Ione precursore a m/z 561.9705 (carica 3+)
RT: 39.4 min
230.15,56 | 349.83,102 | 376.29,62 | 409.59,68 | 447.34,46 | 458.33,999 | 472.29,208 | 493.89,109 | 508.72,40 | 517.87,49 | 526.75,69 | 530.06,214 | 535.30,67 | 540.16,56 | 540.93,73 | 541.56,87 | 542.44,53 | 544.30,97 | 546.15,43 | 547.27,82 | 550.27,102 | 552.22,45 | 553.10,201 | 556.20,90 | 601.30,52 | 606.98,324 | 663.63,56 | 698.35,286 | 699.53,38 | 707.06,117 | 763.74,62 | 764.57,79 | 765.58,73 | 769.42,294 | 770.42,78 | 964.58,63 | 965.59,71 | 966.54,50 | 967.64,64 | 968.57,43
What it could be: {"[TMT6plex]-RVGNSGDAPELSPR": "near certain"}
Modifications: a TMT 6/10/11-plex tag on the N-terminus | Calculated mass: 1682.8903 Da | Precursor mass error: -0.4 ppm | Explained intensity: 58% | Cleavages seen: 6 of 13 | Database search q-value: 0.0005 | Organism: Mus musculus | Neutral mass: 1682.890 Da
Peak identities:
349.83 → y6++
458.33 → b7++
472.29 → y4
493.89 → b8++
556.20 → precursor-H2O+++
601.30 → y5
606.98 → b10++
663.63 → b11++
698.35 → y6
699.53 → y6 isotope
707.06 → b12++
769.42 → y7
770.42 → y7 isotope

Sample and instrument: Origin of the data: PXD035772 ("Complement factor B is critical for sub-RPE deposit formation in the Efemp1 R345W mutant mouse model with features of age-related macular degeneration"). Source species: Mus musculus. The study tests whether alternative complement pathway factor B (Cfb) is needed for sub-RPE deposit formation in Efemp1 R345W knock-in mice, a model with features of age-related macular degeneration. Eye proteomes from aged mice of different genotypes were compared by TMT11 multiplexed quantitative proteomics. All runs are fractions of one pooled labelled sample. Digestion of the proteins employed trypsin. Instrument: Orbitrap Fusion Lumos; fragmentation: CID. Fragments were measured at unit resolution, so match them within 0.5 m/z.